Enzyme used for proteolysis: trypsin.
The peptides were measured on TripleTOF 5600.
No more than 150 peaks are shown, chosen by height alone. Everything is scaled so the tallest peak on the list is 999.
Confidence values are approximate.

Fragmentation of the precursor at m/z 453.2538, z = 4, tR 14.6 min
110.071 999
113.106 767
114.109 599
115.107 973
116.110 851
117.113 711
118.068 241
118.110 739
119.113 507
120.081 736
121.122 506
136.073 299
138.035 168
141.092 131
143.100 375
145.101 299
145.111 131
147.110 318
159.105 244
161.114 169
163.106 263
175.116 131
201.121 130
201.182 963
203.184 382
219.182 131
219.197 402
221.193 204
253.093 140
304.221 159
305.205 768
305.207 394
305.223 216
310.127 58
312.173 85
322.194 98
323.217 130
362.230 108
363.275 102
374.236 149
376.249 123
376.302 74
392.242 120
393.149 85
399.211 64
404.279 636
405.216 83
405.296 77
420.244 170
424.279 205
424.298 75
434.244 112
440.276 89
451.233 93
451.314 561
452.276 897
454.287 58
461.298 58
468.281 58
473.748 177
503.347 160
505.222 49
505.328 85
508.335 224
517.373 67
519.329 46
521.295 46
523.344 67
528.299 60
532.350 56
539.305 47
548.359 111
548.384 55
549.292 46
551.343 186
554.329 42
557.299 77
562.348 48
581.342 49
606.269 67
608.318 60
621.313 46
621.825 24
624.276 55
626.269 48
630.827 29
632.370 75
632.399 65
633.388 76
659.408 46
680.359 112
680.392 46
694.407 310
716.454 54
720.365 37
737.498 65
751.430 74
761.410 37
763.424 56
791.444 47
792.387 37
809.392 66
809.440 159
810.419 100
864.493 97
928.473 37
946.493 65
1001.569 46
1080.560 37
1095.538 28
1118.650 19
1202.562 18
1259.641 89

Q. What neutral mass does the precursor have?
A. That works out to 1808.986 Da: (m/z − 1.00728) × 4.

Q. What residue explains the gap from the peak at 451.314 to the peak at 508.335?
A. Spacing 57.021 -> glycine (G), residue mass 57.021.

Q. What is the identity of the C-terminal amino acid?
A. Lysine, written K.

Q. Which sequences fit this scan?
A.
1. (itraq8)-FVEAIHN(deam)GEGK(itraq8): 95%

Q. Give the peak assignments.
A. 451.314 is y1, 508.335 is y2, 694.407 is y4, 809.440 is y5, 405.216 is y5++, 946.493 is y6, 473.748 is y6++, 1259.641 is y9, 551.343 is b2, 680.392 is b3, 751.430 is b4, 1001.569 is b6, 680.359 is b10++, 928.473 is y6-H2O, 521.295 is y7-H2O++, 557.299 is y8-NH3++, 621.313 is y9-H2O++, 621.825 is y9-NH3++, 424.279 is a1, 523.344 is a2, 451.233 is internal EAIH, 110.071 is imm H, 113.106 is reporter ion, 114.109 is reporter ion, 115.107 is reporter ion, 116.110 is reporter ion, 117.113 is reporter ion, 118.110 is reporter ion, 119.113 is reporter ion, 121.122 is reporter ion

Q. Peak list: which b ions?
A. b2, b3, b4, b6 and b10.